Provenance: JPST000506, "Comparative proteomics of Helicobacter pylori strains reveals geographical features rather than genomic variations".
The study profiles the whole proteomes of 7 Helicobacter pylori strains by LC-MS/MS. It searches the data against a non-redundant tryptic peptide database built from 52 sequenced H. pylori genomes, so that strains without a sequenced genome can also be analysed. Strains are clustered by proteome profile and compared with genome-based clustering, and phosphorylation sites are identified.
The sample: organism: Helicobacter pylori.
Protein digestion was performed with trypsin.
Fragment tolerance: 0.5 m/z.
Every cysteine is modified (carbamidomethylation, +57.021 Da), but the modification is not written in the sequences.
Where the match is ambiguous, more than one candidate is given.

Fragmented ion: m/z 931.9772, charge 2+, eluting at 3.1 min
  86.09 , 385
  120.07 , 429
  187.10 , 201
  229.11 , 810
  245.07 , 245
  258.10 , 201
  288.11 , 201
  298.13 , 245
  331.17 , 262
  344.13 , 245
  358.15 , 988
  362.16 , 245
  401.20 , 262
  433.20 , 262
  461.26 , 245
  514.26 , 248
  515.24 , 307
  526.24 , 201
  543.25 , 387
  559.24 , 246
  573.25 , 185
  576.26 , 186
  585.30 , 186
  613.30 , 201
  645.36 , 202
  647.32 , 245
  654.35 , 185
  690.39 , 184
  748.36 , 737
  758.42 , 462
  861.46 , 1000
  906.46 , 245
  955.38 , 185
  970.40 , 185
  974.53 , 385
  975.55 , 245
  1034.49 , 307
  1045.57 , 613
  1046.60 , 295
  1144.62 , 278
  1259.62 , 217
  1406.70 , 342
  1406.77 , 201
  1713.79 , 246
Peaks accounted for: 461.26 (y4), 647.32 (y6), 748.36 (y7), 861.46 (y8), 974.53 (y9), 1045.57 (y10), 1144.62 (y11), 1259.62 (y12), 1406.70 (y13), 229.11 (b2), 358.15 (b3), 331.17 (y3-17), 573.25 (y5-17), 514.26 (y10-18^2+), 576.26 (a5), 120.07 (F immonium), 975.55 (y9 isotope), 1046.60 (y10 isotope)
Matches:
1) IDEVFDVAIITGELNSK [secure, 99%]
Intensity explained: 55%; Backbone bonds with an ion: 11 of 16; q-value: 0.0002; Observed mass: 1861.940 Da; Order not fixed by the main ion series: I1-D2, G12-E13, L14-K17